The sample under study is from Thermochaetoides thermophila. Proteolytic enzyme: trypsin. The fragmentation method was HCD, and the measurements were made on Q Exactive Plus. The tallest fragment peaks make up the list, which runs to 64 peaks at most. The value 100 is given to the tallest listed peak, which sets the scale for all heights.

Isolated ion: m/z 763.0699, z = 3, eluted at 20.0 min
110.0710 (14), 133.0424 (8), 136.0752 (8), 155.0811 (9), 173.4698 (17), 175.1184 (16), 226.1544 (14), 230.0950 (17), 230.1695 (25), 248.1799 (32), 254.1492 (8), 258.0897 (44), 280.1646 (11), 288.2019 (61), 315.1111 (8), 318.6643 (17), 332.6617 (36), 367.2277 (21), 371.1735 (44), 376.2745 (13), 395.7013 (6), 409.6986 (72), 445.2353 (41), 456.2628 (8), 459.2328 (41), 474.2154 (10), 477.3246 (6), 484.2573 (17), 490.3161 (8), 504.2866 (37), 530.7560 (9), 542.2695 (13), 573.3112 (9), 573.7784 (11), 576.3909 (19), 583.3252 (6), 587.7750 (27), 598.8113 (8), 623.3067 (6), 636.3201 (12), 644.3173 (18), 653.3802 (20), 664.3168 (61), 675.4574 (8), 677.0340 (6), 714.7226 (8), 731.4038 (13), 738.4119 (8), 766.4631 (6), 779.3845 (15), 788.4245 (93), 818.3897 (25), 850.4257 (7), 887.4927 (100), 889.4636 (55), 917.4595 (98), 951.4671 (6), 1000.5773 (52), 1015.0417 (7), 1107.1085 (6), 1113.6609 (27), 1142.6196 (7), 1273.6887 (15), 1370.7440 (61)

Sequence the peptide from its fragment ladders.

The precursor at m/z 763.0699 with charge 3+ has a neutral mass of 2286.188 Da.

y series, read from the C-terminus, starting from water plus a proton (19.018):
y1 175.1184: +156.1006 = R
y2 288.2019: +113.0835 = L/I
y? 731.4038: +443.2019 = residues left unassigned
y? 788.4245: +57.0207 = G
y? 887.4927: +99.0682 = V
y? 1000.5773: +113.0846 = L/I
y? 1113.6609: +113.0836 = L/I
y? 1273.6887: +160.0278 = C(+57.02)
y? 1370.7440: +97.0553 = P
Subtracting the last y ion from MH+: 916.45 = residues left unassigned

b series, read from the N-terminus, beginning at a proton (1.007):
b1 367.2277: +366.2204 = H with the terminal +229.16
b2 504.2866: +137.0589 = H
b3 664.3168: +160.0302 = C(+57.02)
b5 818.3897: +154.0729 = a gap that fits G + P (order open)
b6 917.4595: +99.0698 = V

These singly charged ions give only part of the sequence: [TMT6plex]-HHC[Carbamidomethyl][154.0729]VPC[Carbamidomethyl]LLVG[443.2019]LR. Each L may be isoleucine.

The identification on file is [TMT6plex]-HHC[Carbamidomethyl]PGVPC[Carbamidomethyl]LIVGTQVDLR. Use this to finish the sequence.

154.0729 Da is PG, whose residues add up to 154.074.
443.2019 Da is TQVD, whose residues add up to 443.202.
Peptide mass: 2286.193 Da (calculated).

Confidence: 0.99
Annotated peaks: 110.0710 immonium H; 133.0424 immonium C(cam); 155.0811 internal PG; 175.1184 y1; 230.0950 internal C[Carbamidomethyl]P-CO; 230.1695 intact tag; 254.1492 internal PGV; 258.0897 internal C[Carbamidomethyl]P; 288.2019 y2; 315.1111 internal C[Carbamidomethyl]PG; 332.6617 b3++; 367.2277 b1; 371.1735 internal PC[Carbamidomethyl]L; 409.6986 b5++; 459.2328 b6++; 484.2573 internal PC[Carbamidomethyl]LI; 504.2866 b2; 583.3252 internal PC[Carbamidomethyl]LIV; 587.7750 b8++; 636.3201 a3; 644.3173 b9++; 664.3168 b3; 731.4038 y6; 788.4245 y7; 818.3897 b5; 887.4927 y8; 889.4636 a6; 917.4595 b6; 1000.5773 y9; 1113.6609 y10; 1273.6887 y11; 1370.7440 y12